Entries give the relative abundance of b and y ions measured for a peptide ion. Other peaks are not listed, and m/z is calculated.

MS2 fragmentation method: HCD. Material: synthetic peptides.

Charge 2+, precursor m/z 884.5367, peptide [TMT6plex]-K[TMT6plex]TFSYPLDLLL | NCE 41
132.102 ... 2 y1
245.186 ... 9 y2
543.323 ... 88 b5^2+
587.428 ... 22 b1
591.850 ... 13 b6^2+
648.392 ... 14 b7^2+
688.476 ... 11 b2
705.905 ... 100 b8^2+
762.447 ... 1 b9^2+
835.544 ... 13 b3
922.576 ... 27 b4
1085.640 ... 18 b5
1181.645 ... 2 y10
1182.692 ... 2 b6
1410.803 ... 6 b8

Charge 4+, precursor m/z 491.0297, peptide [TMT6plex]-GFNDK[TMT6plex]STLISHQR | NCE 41
175.119 ... 59 y1
220.622 ... 21 y3^2+
264.138 ... 8 y4^2+
287.192 ... 25 b1
303.178 ... 30 y2
320.680 ... 3 y5^2+
434.260 ... 42 b2
440.236 ... 32 y3
510.798 ... 54 b5^2+
527.268 ... 100 y4
548.303 ... 33 b3
554.314 ... 49 b6^2+
596.333 ... 24 b12^3+
604.837 ... 57 b7^2+
640.353 ... 49 y5
661.379 ... 17 b8^2+
663.330 ... 35 b4
753.437 ... 17 y6

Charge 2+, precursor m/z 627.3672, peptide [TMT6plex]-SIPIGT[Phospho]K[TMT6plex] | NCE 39
317.202 ... 100 b1
376.276 ... 55 y1
430.286 ... 80 b2
527.339 ... 5 b3
640.423 ... 10 b4
697.445 ... 5 b5
824.448 ... 3 y5

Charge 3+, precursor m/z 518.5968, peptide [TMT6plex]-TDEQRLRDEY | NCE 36
182.081 ... 42 y1
331.218 ... 7 b1
430.227 ... 9 b5^2+
446.245 ... 100 b2
490.251 ... 59 y7^2+
554.773 ... 47 y8^2+
575.287 ... 58 b3
582.252 ... 8 y4
686.855 ... 7 b9^2+
695.336 ... 17 y5
703.346 ... 6 b4

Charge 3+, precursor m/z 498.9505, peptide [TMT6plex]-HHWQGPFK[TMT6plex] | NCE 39
252.648 ... 20 b2^2+
262.176 ... 1 y2^2+
310.702 ... 14 y3^2+
345.687 ... 24 b3^2+
367.229 ... 76 b1
376.276 ... 46 y1
409.717 ... 18 b4^2+
438.227 ... 14 b5^2+
486.754 ... 1 b6^2+
504.288 ... 100 b2
523.344 ... 30 y2
560.288 ... 1 b7^2+
564.811 ... 2 y7^2+
620.397 ... 36 y3
677.418 ... 71 y4
690.367 ... 9 b3
805.477 ... 10 y5
818.426 ... 4 b4
875.447 ... 1 b5
991.556 ... 2 y6

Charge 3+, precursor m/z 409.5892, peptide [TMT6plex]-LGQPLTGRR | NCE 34
175.119 ... 47 y1
194.624 ... 2 y3^2+
245.148 ... 8 y4^2+
301.690 ... 1 y5^2+
331.220 ... 1 y2
343.254 ... 11 b1
350.217 ... 35 y6^2+
388.242 ... 12 y3
400.276 ... 33 b2
414.246 ... 2 y7^2+
442.757 ... 14 y8^2+
489.289 ... 33 y4
526.824 ... 12 b8^2+
528.334 ... 100 b3
602.373 ... 5 y5
699.426 ... 5 y6
738.471 ... 2 b5

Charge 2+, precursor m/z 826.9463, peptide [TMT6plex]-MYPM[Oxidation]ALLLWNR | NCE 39
175.119 ... 29 y1
289.162 ... 7 y2
361.211 ... 100 b1
475.241 ... 11 y3
524.274 ... 64 b2
588.325 ... 6 y4
621.327 ... 3 b3
701.409 ... 7 y5
768.362 ... 3 b4
814.493 ... 4 y6
839.399 ... 7 b5
885.531 ... 11 y7
952.483 ... 6 b6
1129.619 ... 3 y9

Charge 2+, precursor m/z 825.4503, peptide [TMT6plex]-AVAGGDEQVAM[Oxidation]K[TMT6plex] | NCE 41
301.207 ... 100 b1
376.276 ... 41 y1
400.276 ... 70 b2
471.313 ... 43 b3
523.311 ... 4 y2
528.334 ... 18 b4
585.356 ... 11 b5
594.348 ... 6 y3
693.417 ... 2 y4
700.383 ... 63 b6
821.475 ... 1 y5
829.425 ... 33 b7
950.518 ... 1 y6
957.484 ... 59 b8
1056.552 ... 25 b9
1127.589 ... 19 b10

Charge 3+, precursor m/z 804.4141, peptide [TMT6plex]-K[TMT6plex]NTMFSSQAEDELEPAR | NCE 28
175.119 ... 36 y1
343.209 ... 64 y3
401.763 ... 9 b3^2+
467.283 ... 45 b4^2+
472.251 ... 9 y4
540.817 ... 45 b5^2+
584.333 ... 36 b6^2+
585.336 ... 18 y5
627.849 ... 36 b7^2+
691.879 ... 55 b8^2+
714.378 ... 36 y6
727.397 ... 55 b9^2+
791.919 ... 36 b10^2+
829.405 ... 36 y7
849.432 ... 100 b11^2+
913.953 ... 27 b12^2+
958.448 ... 27 y8
970.495 ... 18 b13^2+
1029.485 ... 36 y9
1035.017 ... 64 b14^2+
1119.062 ... 18 b16^2+
1157.543 ... 9 y10
1244.575 ... 18 y11
1331.607 ... 18 y12
1478.676 ... 18 y13

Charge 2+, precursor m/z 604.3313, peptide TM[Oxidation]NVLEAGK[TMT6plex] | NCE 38
249.090 ... 83 b2
363.133 ... 60 b3
376.276 ... 33 y1
433.297 ... 72 y2
462.202 ... 31 b4
504.334 ... 93 y3
575.286 ... 3 b5
633.377 ... 83 y4
746.461 ... 100 y5
845.529 ... 12 y6
959.572 ... 19 y7